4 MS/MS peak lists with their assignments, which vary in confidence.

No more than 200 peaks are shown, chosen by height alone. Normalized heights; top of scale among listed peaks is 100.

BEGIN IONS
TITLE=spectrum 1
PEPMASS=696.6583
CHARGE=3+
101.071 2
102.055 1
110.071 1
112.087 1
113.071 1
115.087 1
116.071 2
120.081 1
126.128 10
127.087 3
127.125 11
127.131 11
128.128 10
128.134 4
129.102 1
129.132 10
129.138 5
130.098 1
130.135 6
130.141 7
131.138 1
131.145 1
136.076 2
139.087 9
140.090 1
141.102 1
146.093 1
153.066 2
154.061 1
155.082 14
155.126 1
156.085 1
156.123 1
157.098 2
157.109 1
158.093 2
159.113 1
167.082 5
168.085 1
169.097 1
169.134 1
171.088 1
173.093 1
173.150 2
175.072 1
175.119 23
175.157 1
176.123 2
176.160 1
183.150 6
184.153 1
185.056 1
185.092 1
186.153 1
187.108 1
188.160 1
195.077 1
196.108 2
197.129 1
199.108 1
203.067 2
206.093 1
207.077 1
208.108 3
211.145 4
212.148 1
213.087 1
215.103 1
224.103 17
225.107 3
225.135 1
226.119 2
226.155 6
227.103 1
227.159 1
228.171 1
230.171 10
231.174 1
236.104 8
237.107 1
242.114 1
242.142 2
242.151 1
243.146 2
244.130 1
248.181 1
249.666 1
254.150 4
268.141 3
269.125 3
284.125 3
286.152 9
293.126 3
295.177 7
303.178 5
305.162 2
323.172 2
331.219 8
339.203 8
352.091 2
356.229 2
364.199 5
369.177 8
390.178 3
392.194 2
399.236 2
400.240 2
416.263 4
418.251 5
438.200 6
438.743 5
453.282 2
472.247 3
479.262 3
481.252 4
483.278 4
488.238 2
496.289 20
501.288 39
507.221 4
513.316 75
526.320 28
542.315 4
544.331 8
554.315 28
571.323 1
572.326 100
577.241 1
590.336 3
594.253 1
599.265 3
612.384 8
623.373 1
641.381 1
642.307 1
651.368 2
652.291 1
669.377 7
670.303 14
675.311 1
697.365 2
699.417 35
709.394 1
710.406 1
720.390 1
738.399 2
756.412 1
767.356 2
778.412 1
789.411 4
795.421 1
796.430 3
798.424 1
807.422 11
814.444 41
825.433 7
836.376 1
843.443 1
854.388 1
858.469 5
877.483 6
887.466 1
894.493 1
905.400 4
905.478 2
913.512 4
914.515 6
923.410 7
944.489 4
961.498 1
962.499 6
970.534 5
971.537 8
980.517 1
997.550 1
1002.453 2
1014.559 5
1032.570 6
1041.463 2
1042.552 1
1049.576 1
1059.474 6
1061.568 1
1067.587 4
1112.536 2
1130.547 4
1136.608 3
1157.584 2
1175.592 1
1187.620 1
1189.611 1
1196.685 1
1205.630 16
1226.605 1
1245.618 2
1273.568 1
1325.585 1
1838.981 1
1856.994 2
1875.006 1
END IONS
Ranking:
1. [+229.1629]-TST[+79.9663]APSS[+79.9663]PGVDSVPLQR (moderate, 80%)
2. [+229.1629]-TST[+79.9663]APS[+79.9663]SPGVDSVPLQR (very low, 10%)
3. [+229.1629]-TS[+79.9663]TAPSS[+79.9663]PGVDSVPLQR (very low, 5%)
Positional isomers that this scan does not fully resolve.
Annotation, assuming the first:
101.071  immonium Q
112.087  immonium R-NH3
126.128  reporter ion
127.087  int PG-CO
127.125  reporter ion
127.131  reporter ion
128.128  reporter ion
128.134  reporter ion
129.102  int GV-CO
129.132  reporter ion
129.138  reporter ion
130.135  reporter ion
130.141  reporter ion
131.138  reporter ion
131.145  reporter ion
141.102  int AP-CO
155.082  int PG
156.085  int PG M+1
157.098  int GV
157.109  y1-H2O
158.093  y1-NH3
159.113  int SV-CO
167.082  int PS-H2O
168.085  int PS-H2O M+1
169.097  int AP
169.134  int VP-CO
175.072  int DS-CO
175.119  y1
176.123  y1 M+1
183.150  int PL-CO
184.153  int PL-CO M+1
185.056  int DS-H2O
185.092  int PS
187.108  int SV
197.129  int VP
203.067  int DS
211.145  int PL
212.148  int PL M+1
215.103  int VD
230.171  tag ion
231.174  tag ion M+1
242.151  int LQ
254.150  int PGV
286.152  y2-NH3
303.178  y2
331.219  b1
339.203  int PLQ
352.091  int PSS[+79.9663]
369.177  int PGVD
399.236  y3-NH3
400.240  b2-H2O
416.263  y3
418.251  b2
496.289  y4-NH3
501.288  b3-H3PO4
513.316  y4
572.326  b4-H3PO4
599.265  b3
612.384  y5
642.307  a4
652.291  b4-H2O
669.377  b5-H3PO4
670.303  b4
699.417  y6
756.412  b6-H3PO4
767.356  b5
796.430  y7-H2O
814.444  y7
836.376  b6-H2O
854.388  b6
913.512  y8
923.410  b7-H3PO4
970.534  y9
1049.576  y10-H2O
1067.587  y10
1136.608  y11-H3PO4

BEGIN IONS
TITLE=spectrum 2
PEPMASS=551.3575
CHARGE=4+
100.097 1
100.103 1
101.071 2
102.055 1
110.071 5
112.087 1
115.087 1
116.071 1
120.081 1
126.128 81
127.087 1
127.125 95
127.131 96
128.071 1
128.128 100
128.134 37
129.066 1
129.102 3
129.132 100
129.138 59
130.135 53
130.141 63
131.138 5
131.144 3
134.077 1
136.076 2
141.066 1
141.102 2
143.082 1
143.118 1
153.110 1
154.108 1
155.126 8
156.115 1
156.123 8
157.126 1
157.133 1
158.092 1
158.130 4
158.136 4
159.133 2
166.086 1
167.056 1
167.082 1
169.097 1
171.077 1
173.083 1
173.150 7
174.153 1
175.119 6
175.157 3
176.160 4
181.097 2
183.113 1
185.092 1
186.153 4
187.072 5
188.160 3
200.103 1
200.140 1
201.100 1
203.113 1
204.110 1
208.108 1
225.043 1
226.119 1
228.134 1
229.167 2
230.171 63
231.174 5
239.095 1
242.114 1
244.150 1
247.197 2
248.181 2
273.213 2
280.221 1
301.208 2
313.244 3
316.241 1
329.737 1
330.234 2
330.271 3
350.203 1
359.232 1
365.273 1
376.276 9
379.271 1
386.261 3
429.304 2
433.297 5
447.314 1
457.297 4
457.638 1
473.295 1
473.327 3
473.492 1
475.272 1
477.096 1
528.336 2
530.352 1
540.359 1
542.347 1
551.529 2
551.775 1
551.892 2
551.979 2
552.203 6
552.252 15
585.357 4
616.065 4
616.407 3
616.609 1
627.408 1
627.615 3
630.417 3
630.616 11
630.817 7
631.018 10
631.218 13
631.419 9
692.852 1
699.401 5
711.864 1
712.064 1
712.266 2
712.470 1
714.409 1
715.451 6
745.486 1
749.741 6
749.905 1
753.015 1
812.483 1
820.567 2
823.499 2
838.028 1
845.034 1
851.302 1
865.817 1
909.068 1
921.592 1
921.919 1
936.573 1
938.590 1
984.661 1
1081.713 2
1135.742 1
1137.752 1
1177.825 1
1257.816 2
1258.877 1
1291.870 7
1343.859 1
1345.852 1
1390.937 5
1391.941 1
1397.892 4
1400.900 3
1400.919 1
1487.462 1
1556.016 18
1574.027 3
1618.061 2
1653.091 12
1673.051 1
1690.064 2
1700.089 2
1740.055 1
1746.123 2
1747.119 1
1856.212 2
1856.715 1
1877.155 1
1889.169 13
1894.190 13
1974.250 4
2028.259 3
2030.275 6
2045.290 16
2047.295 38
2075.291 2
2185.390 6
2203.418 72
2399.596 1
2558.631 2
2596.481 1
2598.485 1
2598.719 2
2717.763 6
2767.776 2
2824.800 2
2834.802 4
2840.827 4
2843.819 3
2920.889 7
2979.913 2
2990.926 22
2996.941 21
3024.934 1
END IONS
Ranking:
1. [+229.1629]-QVQNLVNK[+229.1629]SK[+229.1629]K[+229.1629] (high, 90%)
Mods: a TMT 6/10/11-plex tag on the N-terminus, a TMT 6/10/11-plex tag on K8, a TMT 6/10/11-plex tag on K10 and a TMT 6/10/11-plex tag on K11 | Intensity explained: 58% | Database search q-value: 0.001 | Order not fixed by the main ion series: Q1-V2, S9-K10
Annotation:
101.071  immonium Q
126.128  reporter ion
127.125  reporter ion
127.131  reporter ion
128.128  reporter ion
128.134  reporter ion
129.132  reporter ion
129.138  reporter ion
130.135  reporter ion
130.141  reporter ion
131.138  reporter ion
131.144  reporter ion
230.171  tag ion
231.174  tag ion M+1
330.234  a1
376.276  y1
429.304  a2
457.297  b2
585.357  b3
699.401  b4
812.483  b5
820.567  y3
1177.825  y4
1291.870  y5
1390.937  y6
1391.941  y6 M+1
1618.061  y8
1746.123  y9
1747.119  y9 M+1

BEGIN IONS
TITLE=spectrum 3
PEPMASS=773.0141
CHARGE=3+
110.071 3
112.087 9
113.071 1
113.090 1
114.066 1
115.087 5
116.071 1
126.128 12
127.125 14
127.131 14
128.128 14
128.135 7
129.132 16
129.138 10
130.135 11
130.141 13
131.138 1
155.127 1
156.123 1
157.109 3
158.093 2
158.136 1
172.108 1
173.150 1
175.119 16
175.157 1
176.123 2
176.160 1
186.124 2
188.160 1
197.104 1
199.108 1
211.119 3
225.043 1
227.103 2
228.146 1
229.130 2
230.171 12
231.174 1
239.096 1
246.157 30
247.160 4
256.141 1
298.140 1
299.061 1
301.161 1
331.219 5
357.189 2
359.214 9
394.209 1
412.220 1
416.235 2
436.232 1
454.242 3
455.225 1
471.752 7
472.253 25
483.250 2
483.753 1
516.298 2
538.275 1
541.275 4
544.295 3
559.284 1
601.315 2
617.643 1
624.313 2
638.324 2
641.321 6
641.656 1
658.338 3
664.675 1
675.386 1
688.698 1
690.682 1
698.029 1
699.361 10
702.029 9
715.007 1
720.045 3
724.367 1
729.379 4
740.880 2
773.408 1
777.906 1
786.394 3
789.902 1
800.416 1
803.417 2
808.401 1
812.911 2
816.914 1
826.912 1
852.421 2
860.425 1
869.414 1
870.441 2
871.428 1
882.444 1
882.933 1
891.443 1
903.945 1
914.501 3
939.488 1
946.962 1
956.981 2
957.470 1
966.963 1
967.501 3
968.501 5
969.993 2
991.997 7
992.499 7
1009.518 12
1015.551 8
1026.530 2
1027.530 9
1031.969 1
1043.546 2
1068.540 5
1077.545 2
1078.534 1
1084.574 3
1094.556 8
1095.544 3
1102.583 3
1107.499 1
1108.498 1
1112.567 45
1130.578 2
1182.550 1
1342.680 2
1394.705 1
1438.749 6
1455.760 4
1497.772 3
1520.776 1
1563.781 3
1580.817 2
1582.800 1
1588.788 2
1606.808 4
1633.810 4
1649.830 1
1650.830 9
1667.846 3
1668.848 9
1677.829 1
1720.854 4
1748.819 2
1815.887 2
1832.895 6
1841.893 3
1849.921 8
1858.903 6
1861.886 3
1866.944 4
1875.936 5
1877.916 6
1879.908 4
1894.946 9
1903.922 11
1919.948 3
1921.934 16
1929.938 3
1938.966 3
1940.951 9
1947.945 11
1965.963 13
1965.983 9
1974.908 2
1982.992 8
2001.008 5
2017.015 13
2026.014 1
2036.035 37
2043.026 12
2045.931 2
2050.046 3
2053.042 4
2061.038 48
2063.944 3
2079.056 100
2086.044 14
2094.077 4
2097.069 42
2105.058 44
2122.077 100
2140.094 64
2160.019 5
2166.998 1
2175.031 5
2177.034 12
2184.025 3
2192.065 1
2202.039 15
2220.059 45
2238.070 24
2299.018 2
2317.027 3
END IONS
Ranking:
1. [+229.1629]-EGQGGAGRTS[+79.9663]PGGRTS[+79.9663]PEAR (low, 55%)
2. [+229.1629]-EGQGGAGRTSPGGRT[+79.9663]S[+79.9663]PEAR (very low, 35%)
Positional isomers that this scan does not fully resolve.
Annotation, assuming the first:
112.087  immonium R-NH3
113.090  immonium R-NH3 M+1
126.128  reporter ion
127.125  reporter ion
127.131  reporter ion
128.128  reporter ion
128.135  reporter ion
129.132  reporter ion
129.138  reporter ion
130.135  reporter ion
130.141  reporter ion
131.138  reporter ion
157.109  y1-H2O
158.093  y1-NH3
175.119  y1
176.123  y1 M+1
228.146  y2-H2O
229.130  y2-NH3
230.171  tag ion
231.174  tag ion M+1
246.157  y2
247.160  y2 M+1
331.219  a1
357.189  y3-H2O
359.214  b1
416.235  b2
454.242  y4-H2O
455.225  y4-NH3
471.752  b8 2+
472.253  y4
516.298  a3
541.275  y5-H3PO4
544.295  b3
601.315  b4
658.338  b5
729.379  b6
786.394  b7
1009.518  y10-H3PO4
1015.551  a9
1043.546  b9
1107.499  y10
1108.498  y10 M+1
1112.567  b10-H3PO4
1580.817  b15-H3PO4
2317.027  parent

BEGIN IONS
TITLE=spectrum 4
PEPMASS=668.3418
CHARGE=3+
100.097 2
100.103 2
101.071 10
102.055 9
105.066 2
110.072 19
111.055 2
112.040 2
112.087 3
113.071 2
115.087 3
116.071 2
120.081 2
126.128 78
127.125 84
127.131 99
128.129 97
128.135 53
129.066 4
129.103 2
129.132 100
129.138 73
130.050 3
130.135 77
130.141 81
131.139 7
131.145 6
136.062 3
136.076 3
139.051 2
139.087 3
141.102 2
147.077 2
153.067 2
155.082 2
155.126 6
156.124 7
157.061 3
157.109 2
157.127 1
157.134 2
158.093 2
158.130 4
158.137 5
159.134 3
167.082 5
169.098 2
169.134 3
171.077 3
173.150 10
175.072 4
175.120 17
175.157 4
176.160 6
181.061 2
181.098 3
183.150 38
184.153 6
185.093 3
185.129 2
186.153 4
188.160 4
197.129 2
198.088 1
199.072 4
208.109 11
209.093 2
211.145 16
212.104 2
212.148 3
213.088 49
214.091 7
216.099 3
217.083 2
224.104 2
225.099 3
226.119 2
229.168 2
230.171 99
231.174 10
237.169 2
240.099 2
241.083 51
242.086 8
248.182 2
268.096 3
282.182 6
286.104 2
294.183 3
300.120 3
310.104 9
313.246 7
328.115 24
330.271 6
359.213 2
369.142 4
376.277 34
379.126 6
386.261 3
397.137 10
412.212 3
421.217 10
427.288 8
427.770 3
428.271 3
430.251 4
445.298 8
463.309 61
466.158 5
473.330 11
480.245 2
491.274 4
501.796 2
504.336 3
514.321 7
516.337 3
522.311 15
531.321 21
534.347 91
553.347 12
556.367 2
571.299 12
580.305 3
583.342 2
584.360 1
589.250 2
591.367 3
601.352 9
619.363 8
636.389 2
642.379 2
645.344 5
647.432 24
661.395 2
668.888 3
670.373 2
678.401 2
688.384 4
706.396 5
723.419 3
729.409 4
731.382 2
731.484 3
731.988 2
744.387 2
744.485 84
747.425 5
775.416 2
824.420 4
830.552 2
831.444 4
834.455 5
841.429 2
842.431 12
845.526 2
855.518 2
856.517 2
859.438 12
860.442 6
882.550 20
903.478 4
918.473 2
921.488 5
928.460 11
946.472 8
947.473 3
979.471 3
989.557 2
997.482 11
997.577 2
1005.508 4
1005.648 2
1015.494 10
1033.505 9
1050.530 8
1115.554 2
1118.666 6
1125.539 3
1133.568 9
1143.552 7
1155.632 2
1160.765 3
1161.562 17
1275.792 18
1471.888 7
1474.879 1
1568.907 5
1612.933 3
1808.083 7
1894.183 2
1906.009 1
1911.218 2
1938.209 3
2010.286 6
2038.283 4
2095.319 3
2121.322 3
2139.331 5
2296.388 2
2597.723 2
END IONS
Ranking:
1. [+42.0106]-S[+79.9663]ESSSK[+229.1629]SSQPLASK[+229.1629] (low, 40%)
2. [+42.0106]-SES[+79.9663]SSK[+229.1629]SSQPLASK[+229.1629] (very low, 25%)
3. [+42.0106]-SESS[+79.9663]SK[+229.1629]SSQPLASK[+229.1629] (very low, 10%)
4. [+42.0106]-SESSS[+79.9663]K[+229.1629]SSQPLASK[+229.1629] (very low, 10%)
Positional isomers that this scan does not fully resolve.
Annotation, assuming the first:
101.071  immonium Q
102.055  immonium E
126.128  reporter ion
127.125  reporter ion
127.131  reporter ion
128.129  reporter ion
128.135  reporter ion
129.132  reporter ion
129.138  reporter ion
130.135  reporter ion
130.141  reporter ion
131.139  reporter ion
131.145  reporter ion
230.171  tag ion
231.174  tag ion M+1
241.083  b2-H3PO4
242.086  b2-H3PO4 M+1
282.182  int PLA
328.115  b3-H3PO4
376.277  y1
427.770  y6-H2O 2+
428.271  y6-H2O 2+ M+1
445.298  y2-H2O
463.309  y2
516.337  y3-H2O
534.347  y3
619.363  int SSSK[+229.1629]
647.432  y4
744.485  y5
855.518  y6-NH3
859.438  b6-H3PO4
860.442  b6-H3PO4 M+1
946.472  b7-H3PO4
947.473  b7-H3PO4 M+1
1033.505  b8-H3PO4
1161.562  b9-H3PO4

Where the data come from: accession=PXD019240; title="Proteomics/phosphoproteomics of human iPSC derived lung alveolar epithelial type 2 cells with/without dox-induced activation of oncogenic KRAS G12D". Species sampled: Homo sapiens. For digestion, trypsin was used. The instrument used was Q Exactive HF-X. Note that fragments of known charge are reported as if singly charged.